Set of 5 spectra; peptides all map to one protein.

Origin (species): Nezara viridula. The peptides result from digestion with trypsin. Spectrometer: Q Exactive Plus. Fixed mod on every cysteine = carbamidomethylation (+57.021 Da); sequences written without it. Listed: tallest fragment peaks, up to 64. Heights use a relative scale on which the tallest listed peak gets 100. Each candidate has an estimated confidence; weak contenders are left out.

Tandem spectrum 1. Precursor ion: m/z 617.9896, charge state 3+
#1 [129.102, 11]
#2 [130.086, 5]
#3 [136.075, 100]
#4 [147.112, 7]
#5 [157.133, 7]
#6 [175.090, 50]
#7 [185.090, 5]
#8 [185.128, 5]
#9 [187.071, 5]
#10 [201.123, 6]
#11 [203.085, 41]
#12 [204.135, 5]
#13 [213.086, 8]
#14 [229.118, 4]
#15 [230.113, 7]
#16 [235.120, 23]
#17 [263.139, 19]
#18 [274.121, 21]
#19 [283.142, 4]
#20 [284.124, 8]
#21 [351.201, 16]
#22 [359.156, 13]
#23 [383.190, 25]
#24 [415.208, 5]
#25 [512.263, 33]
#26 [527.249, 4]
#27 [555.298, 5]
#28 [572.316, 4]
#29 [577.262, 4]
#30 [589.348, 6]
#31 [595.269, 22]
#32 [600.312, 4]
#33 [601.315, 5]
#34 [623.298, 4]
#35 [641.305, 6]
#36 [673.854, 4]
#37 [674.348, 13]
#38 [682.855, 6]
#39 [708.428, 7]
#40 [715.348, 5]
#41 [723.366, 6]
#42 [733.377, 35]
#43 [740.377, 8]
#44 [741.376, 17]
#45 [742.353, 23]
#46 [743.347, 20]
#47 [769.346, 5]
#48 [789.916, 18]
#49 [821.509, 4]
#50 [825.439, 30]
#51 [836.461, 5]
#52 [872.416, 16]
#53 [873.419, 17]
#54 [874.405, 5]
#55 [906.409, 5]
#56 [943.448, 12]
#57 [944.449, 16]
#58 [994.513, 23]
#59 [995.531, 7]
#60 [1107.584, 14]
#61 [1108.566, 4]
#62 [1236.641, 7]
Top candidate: AMAITQEISALKEDFGK
Confidence in the match: 99%
Fragment matches: y1 = 147.112, y2 = 204.135, y3 = 351.201, y5 = 595.269, y6 = 723.366, y9 = 994.513, y10 = 1107.584, y11 = 1236.641, y12++ = 682.855, y13++ = 733.377, y14++ = 789.916, y15++ = 825.439, b2 = 203.085, b3 = 274.121, y1-H2O = 129.102, y1-NH3 = 130.086, y5-H2O = 577.262, y12-H2O++ = 673.854, y12-NH3++ = 674.348, a2 = 175.090, AI-CO internal = 157.133, AI internal = 185.128, IS internal = 201.123, TQ internal = 230.113, TQE internal = 359.156

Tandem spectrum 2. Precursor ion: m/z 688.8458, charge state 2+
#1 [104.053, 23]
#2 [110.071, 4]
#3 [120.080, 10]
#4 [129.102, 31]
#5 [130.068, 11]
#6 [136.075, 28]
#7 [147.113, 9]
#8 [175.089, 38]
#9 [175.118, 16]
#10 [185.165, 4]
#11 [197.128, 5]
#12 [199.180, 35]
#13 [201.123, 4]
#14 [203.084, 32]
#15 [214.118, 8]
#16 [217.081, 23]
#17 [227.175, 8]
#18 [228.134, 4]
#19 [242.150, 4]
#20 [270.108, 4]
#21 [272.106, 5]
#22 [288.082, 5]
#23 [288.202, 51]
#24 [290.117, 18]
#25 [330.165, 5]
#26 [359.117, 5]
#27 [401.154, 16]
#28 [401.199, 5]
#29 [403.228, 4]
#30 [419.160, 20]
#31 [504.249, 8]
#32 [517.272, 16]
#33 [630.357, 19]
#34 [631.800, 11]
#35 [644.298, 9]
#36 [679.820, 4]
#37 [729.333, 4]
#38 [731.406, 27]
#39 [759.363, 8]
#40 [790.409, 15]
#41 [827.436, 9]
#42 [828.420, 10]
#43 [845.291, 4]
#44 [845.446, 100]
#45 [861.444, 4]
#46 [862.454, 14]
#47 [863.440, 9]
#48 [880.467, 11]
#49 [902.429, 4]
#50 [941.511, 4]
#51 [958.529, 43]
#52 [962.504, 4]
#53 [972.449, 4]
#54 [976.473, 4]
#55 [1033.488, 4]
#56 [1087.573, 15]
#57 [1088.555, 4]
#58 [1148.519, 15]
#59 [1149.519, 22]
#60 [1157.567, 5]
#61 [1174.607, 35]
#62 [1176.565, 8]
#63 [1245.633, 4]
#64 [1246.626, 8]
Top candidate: MASEINTLNDIR
Confidence in the match: 99%
Fragment matches: y1 = 175.118, y2 = 288.202, y3 = 403.228, y4 = 517.272, y5 = 630.357, y6 = 731.406, y7 = 845.446, y8 = 958.529, y9 = 1087.573, y10 = 1174.607, y11 = 1245.633, b2 = 203.084, b3 = 290.117, b4 = 419.160, y7-H2O = 827.436, y7-NH3 = 828.420, y8-NH3 = 941.511, y10-NH3 = 1157.567, b3-H2O = 272.106, a2 = 175.089, SE internal = 217.081, IN internal = 228.134, SEI internal = 330.165, ASEI internal = 401.199, immonium M = 104.053

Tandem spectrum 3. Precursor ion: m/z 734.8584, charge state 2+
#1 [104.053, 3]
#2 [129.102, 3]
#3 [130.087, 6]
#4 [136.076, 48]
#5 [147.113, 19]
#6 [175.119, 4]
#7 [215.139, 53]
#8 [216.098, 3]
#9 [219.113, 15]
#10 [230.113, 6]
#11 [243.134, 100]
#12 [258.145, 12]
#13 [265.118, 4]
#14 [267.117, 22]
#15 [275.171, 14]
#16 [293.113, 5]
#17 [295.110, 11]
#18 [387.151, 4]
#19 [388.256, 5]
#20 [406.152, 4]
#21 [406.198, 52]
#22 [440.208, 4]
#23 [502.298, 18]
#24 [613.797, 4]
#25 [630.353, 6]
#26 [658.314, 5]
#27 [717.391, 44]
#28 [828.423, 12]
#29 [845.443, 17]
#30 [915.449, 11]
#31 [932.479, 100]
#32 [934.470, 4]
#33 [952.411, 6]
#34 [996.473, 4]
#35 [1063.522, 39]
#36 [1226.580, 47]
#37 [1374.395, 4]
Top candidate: LEYMSQSQNIQK
Confidence in the match: 99%
Fragment matches: y1 = 147.113, y2 = 275.171, y3 = 388.256, y4 = 502.298, y5 = 630.353, y6 = 717.391, y7 = 845.443, y8 = 932.479, y9 = 1063.522, y10 = 1226.580, y10++ = 613.797, b2 = 243.134, b3 = 406.198, y1-H2O = 129.102, y1-NH3 = 130.087, y2-NH3 = 258.145, y7-NH3 = 828.423, y8-NH3 = 915.449, a2 = 215.139, SQ internal = 216.098, EY-CO internal = 265.118, YM-CO internal = 267.117, EY internal = 293.113, YM internal = 295.110, immonium M = 104.053, immonium Y = 136.076

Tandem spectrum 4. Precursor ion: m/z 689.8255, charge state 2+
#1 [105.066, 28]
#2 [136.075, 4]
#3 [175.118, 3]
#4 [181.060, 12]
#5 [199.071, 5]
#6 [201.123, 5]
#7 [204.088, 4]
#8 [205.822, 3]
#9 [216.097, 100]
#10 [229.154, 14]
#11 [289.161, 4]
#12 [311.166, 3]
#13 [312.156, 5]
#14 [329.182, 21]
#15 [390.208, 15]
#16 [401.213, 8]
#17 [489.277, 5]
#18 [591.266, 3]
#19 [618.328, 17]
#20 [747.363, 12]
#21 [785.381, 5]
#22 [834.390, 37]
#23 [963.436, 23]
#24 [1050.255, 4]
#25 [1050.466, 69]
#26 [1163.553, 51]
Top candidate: SQLSESEEVTNR
Confidence in the match: 99%
Fragment matches: y1 = 175.118, y2 = 289.161, y3 = 390.208, y4 = 489.277, y6 = 747.363, y7 = 834.390, y8 = 963.436, y9 = 1050.466, y10 = 1163.553, b2 = 216.097, b3 = 329.182, b2-NH3 = 199.071, b3-NH3 = 312.156, LS internal = 201.123

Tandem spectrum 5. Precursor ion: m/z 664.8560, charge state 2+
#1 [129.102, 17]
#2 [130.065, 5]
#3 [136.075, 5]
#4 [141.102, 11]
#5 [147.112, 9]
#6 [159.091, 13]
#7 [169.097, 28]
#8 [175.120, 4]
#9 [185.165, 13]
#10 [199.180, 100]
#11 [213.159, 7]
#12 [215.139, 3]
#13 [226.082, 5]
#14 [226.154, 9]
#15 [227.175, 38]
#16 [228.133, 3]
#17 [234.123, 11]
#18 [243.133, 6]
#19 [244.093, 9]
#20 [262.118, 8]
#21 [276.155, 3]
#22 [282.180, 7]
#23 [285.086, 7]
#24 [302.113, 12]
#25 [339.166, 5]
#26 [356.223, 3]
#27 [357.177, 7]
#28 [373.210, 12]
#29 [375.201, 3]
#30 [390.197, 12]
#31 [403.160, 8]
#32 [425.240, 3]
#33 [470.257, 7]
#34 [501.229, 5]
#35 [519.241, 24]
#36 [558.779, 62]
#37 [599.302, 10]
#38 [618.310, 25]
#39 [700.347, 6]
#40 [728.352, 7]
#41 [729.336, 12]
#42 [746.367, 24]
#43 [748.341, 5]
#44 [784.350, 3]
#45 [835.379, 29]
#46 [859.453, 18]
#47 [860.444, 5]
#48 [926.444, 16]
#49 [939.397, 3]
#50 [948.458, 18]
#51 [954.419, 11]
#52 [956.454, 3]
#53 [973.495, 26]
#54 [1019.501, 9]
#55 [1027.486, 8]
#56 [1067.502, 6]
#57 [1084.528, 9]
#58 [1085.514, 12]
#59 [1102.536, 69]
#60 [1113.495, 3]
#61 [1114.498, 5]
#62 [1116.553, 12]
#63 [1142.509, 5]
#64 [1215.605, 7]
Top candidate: IIENLQVENEK
Confidence in the match: 99%
Fragment matches: y1 = 147.112, y2 = 276.155, y3 = 390.197, y4 = 519.241, y5 = 618.310, y6 = 746.367, y7 = 859.453, y8 = 973.495, y9 = 1102.536, y10 = 1215.605, b2 = 227.175, b3 = 356.223, b4 = 470.257, y1-H2O = 129.102, y4-H2O = 501.229, y6-H2O = 728.352, y6-NH3 = 729.336, y8-NH3 = 956.454, y9-H2O = 1084.528, y9-NH3 = 1085.514, y10-H2O++ = 599.302, a2 = 199.180, IE-CO internal = 215.139, EN-H2O internal = 226.082, NL internal = 228.133, IE internal = 243.133, EN internal = 244.093, IEN-H2O internal = 339.166, IEN internal = 357.177

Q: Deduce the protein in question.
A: Protein lava lamp-like (NEZAVI_LOCUS9771, A0A9P0HDU5).